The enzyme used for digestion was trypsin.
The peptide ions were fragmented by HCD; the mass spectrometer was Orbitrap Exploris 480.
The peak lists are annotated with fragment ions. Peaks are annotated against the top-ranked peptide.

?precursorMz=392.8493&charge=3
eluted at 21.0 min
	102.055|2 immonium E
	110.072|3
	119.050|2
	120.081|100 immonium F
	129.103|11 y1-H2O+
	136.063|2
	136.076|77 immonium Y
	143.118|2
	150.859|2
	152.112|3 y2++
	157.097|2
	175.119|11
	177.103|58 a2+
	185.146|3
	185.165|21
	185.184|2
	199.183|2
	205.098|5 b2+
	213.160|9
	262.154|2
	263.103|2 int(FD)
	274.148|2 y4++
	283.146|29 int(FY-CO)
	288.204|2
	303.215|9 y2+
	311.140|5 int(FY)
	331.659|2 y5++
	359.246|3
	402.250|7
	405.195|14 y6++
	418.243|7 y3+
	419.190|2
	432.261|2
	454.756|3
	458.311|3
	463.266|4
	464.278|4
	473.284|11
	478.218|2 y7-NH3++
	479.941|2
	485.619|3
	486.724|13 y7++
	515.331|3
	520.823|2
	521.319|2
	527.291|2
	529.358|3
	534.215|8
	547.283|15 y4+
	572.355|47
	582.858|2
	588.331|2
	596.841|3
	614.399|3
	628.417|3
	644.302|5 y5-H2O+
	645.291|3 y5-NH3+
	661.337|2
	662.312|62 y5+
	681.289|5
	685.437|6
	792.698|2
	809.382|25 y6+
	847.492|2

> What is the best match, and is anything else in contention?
{"GFYFDEDRK": 0.99}

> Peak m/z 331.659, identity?
That's y5++ at m/z 331.659, in other words the last 5 residues (DEDRK), charge 2+.